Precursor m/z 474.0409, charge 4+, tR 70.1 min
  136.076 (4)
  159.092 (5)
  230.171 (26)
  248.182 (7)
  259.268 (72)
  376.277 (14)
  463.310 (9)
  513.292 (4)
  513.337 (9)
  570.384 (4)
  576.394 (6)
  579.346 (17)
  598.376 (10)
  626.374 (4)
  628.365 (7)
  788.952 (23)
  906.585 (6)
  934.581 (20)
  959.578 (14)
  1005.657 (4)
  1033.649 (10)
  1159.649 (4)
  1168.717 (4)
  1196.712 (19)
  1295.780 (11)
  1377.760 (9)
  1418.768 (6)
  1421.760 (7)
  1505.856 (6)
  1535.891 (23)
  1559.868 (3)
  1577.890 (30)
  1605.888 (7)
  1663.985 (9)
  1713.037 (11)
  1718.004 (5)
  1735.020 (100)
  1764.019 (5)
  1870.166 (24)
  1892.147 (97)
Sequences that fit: no peptide assigned
Observed mass: 1892.134 Da

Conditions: Source organism: Bacillus subtilis PY79. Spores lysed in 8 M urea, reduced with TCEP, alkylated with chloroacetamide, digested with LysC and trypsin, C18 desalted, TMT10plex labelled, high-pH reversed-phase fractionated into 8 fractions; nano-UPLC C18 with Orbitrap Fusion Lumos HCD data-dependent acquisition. For digestion, trypsin was used.